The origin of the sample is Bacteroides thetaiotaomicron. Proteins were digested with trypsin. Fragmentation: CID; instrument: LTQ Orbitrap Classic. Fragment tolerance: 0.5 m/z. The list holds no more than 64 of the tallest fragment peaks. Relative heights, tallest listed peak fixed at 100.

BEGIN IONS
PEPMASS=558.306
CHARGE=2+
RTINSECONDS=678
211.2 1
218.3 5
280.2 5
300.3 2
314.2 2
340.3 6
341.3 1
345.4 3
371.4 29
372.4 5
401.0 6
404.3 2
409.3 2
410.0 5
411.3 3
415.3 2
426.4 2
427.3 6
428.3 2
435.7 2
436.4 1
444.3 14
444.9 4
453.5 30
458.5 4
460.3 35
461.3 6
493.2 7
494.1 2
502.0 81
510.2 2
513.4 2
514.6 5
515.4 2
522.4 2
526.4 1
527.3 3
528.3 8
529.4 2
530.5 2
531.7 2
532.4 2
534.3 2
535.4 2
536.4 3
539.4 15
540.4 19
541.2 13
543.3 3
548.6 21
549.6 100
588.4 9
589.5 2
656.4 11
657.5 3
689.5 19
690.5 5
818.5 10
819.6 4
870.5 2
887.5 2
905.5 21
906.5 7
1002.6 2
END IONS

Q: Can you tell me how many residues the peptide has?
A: A total of 10 residues.

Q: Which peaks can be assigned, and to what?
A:
549.6: parent-H2O++
502.0: y9++
460.3: y4
453.5: y8++
905.5: y8
689.5: y6
444.3: y8-H2O++
656.4: b6
818.5: y7
588.4: y5
528.3: b5
906.5: y8 M+1
427.3: b4
461.3: y4 M+1
280.2: b3-H2O
690.5: y6 M+1
819.6: y7 M+1
657.5: b6 M+1
510.2: b5-H2O
589.5: y5 M+1
428.3: b4 M+1
529.4: b5 M+1

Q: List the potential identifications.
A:
1) LPSETKPSTR 0.99